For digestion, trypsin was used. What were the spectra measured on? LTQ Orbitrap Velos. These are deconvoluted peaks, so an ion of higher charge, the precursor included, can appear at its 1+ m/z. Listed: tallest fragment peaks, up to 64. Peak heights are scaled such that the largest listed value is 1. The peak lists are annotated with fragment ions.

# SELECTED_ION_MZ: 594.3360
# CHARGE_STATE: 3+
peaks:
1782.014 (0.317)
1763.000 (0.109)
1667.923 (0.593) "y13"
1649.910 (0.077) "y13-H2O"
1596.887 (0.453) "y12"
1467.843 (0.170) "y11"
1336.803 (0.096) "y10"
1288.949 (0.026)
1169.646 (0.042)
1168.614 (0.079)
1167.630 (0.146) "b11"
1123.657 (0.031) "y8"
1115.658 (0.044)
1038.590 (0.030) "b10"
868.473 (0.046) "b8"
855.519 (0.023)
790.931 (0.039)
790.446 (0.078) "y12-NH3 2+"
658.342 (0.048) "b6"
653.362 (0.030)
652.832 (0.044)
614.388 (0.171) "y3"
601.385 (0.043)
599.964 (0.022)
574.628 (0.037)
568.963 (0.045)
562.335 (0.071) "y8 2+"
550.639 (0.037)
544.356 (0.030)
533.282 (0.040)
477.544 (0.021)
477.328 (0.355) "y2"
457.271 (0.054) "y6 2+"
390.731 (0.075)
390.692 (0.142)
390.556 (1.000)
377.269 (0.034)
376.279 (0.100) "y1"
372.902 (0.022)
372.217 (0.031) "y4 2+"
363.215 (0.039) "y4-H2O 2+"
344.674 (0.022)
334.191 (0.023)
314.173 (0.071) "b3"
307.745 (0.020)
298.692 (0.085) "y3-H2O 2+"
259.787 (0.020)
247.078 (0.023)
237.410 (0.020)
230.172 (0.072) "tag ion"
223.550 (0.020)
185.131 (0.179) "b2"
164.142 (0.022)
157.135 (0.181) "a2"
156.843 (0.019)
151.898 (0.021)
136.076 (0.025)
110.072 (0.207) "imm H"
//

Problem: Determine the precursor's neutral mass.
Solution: The expression (m/z − 1.00728) × 3 evaluates to 1779.986 Da.

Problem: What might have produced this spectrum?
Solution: IAEMGRPILGEHTK[TMT6plex] (99%)

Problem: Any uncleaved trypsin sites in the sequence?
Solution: Missed sites: 0.

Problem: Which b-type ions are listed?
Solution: b2, b3, b6, b8, b10 and b11.